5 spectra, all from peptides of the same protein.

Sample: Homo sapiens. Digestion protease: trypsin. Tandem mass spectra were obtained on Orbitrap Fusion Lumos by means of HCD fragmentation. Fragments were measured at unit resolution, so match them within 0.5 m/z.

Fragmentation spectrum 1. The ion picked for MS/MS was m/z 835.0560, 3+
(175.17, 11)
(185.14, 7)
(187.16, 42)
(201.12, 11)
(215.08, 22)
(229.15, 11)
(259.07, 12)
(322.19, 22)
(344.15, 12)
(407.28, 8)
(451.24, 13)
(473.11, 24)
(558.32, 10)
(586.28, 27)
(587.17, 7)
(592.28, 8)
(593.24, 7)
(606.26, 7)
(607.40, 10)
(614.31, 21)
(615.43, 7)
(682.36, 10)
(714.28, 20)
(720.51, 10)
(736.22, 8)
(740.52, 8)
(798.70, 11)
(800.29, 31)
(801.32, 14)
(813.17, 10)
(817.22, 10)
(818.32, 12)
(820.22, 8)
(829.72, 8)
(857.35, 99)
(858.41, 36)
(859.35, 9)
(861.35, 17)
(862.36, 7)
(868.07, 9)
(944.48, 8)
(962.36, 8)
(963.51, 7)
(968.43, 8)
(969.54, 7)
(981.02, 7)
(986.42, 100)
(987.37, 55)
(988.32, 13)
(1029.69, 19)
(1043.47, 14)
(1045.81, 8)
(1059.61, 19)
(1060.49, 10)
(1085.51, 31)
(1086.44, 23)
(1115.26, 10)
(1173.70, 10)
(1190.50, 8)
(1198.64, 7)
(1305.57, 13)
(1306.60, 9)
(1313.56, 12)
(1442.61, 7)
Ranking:
- DVEELQFTVEDLVEGGEYEFR: 99%
Labelled peaks: 986.42 = y8, 857.35 = y7, 987.37 = y8 13C, 187.16 = a2, 858.41 = y7 13C, 1085.51 = y9, 800.29 = y6, 586.28 = b5, 473.11 = b4, 1086.44 = y9 13C, 322.19 = y2, 215.08 = b2, 614.31 = y4, 714.28 = b6, 861.35 = b7, 801.32 = y6 13C, 1043.47 = b9-H2O, 1305.57 = b11, 451.24 = y3, 344.15 = b3, 1313.56 = y11, 175.17 = y1, 1306.60 = b11 13C, 968.43 = y8-H2O, 962.36 = b8, 944.48 = b8-H2O, 1190.50 = b10, 615.43 = y4 13C, 1442.61 = y12, 1198.64 = y10, 862.36 = b7 13C, 587.17 = b5 13C

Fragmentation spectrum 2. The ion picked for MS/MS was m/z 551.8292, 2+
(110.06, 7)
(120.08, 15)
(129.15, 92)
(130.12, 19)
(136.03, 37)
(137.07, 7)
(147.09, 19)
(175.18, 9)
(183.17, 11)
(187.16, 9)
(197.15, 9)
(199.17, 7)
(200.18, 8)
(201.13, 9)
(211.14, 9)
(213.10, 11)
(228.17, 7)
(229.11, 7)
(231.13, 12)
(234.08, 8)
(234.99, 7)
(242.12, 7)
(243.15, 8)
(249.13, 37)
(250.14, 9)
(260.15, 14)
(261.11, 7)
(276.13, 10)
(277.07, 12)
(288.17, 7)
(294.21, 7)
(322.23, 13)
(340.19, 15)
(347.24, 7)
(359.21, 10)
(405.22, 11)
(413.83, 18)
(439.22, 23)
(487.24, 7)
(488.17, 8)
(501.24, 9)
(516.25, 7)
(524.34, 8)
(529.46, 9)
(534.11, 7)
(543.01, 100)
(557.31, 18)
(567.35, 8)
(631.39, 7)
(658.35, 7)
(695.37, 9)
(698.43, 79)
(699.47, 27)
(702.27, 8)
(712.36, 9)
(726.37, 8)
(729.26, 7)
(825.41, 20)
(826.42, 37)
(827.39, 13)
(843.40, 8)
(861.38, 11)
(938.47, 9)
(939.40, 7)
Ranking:
- EFKPIEVLK: 99%
Labelled peaks: 543.01 = prec-H2O++, 129.15 = y1-H2O, 698.43 = y6, 249.13 = a2, 826.42 = y7, 699.47 = y6 13C, 825.41 = b7-H2O, 147.09 = y1, 120.08 = imm(F), 260.15 = y2, 827.39 = y7 13C, 277.07 = b2, 405.22 = b3, 359.21 = y3, 938.47 = b8-H2O, 726.37 = b6-H2O, 488.17 = y4, 243.15 = y2-NH3, 843.40 = b7, 487.24 = y8++, 242.12 = y2-H2O

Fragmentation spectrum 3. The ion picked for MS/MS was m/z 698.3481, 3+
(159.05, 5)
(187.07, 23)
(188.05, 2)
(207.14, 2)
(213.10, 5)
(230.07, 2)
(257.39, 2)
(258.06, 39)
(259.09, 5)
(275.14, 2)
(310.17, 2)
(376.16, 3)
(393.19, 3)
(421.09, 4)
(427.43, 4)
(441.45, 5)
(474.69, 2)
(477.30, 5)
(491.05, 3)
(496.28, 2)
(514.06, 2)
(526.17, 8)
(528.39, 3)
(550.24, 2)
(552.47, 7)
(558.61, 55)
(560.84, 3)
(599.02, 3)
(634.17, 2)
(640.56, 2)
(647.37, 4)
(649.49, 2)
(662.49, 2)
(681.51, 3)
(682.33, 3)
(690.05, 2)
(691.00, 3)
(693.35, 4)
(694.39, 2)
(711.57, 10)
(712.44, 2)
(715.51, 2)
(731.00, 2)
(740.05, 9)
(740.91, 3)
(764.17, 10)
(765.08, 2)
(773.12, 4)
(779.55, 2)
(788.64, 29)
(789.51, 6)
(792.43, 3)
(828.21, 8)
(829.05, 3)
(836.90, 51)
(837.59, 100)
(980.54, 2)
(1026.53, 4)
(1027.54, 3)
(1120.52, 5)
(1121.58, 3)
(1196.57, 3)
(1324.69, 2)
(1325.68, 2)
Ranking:
- DAAYPPGPPSNPHVTDTTKK: 99%
Labelled peaks: 558.61 = y16+++, 836.90 = y16++, 258.06 = b3, 788.64 = y15++, 187.07 = b2, 711.57 = y13++, 740.05 = y14++, 828.21 = y16-H2O++, 477.30 = y4, 159.05 = a2, 1026.53 = y9, 693.35 = y6, 421.09 = b4, 393.19 = a4, 1027.54 = y9 13C, 792.43 = y7, 376.16 = y3, 230.07 = a3, 275.14 = y2, 1325.68 = y12 13C, 1324.69 = y12, 694.39 = y6 13C

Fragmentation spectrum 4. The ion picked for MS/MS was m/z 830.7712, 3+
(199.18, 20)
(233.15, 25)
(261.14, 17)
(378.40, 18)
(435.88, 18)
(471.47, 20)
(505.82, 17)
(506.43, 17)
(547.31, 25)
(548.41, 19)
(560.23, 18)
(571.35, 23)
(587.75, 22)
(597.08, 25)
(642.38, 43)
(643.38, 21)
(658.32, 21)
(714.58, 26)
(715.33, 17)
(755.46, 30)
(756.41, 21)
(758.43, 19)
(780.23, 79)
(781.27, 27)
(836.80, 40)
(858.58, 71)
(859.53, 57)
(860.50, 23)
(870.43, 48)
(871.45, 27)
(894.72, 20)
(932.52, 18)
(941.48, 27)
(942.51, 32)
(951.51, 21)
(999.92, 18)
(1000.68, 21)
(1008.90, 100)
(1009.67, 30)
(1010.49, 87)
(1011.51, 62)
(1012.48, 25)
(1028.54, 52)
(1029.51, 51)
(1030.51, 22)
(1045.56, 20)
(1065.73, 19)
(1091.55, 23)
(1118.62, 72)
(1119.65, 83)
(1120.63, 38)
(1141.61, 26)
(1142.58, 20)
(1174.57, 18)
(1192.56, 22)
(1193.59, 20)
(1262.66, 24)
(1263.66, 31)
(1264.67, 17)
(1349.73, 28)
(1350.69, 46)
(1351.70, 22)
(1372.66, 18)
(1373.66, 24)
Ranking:
- RGDEIALDASISGSPYPTITWIK: 99%
Labelled peaks: 1010.49 = b10-H2O, 1118.62 = y9, 858.58 = y7, 1011.51 = b10-H2O 13C, 1028.54 = b10, 870.43 = b8, 642.38 = b6, 755.46 = b7, 1349.73 = y12, 871.45 = b8 13C, 941.48 = b9, 1141.61 = b11, 547.31 = y4, 1262.66 = y11, 571.35 = b5 or b11++, 951.51 = y18-H2O++, 471.47 = b9++, 1142.58 = b11 13C, 435.88 = b8++, 378.40 = b7++, 1372.66 = b14

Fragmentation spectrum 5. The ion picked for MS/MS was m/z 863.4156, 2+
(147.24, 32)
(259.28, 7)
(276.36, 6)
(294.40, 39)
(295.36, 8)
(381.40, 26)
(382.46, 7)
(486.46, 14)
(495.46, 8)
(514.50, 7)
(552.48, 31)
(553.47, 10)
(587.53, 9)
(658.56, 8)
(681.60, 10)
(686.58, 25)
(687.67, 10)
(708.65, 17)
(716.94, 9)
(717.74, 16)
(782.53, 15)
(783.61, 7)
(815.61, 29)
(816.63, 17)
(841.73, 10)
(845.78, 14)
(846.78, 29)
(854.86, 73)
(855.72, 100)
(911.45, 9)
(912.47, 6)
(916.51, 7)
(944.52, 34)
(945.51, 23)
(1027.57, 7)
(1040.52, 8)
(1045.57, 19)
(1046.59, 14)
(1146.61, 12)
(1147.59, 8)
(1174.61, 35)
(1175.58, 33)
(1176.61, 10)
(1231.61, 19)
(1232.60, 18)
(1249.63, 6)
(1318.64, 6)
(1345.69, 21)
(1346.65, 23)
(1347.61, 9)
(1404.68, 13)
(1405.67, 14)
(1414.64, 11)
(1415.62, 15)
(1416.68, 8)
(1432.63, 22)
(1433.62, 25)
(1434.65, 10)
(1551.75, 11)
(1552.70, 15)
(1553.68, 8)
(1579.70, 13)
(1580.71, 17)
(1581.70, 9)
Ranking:
- RLSETVEETEGNSFK: 99%
Labelled peaks: 854.86 = prec-H2O++, 294.40 = y2, 1174.61 = b10, 944.52 = b8, 147.24 = y1, 552.48 = y5, 815.61 = b7, 381.40 = y3, 686.58 = b6, 1433.62 = b13 13C, 945.51 = b8 13C, 1432.63 = b13, 1345.69 = b12, 1231.61 = b11, 1045.57 = b9, 1232.60 = b11 13C, 816.63 = b7 13C, 1552.70 = y14-NH3, 782.53 = y7, 1415.62 = b13-NH3, 486.46 = b4, 1046.59 = b9 13C, 1579.70 = b14, 1146.61 = a10, 1551.75 = y14-H2O or a14, 1414.64 = b13-H2O, 687.67 = b6 13C, 553.47 = y5 13C, 681.60 = y6, 587.53 = b5, 716.94 = b13++, 911.45 = y8, 658.56 = a6, 1416.68 = b13-NH3 13C, 1040.52 = y9, 1553.68 = y14-NH3 13C, 495.46 = y4, 783.61 = y7 13C, 514.50 = b9-H2O++, 916.51 = a8, 382.46 = y3 13C, 1027.57 = b9-H2O, 276.36 = y2-H2O, 912.47 = y8 13C

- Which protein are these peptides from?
  Titin (TTN, Q8WZ42).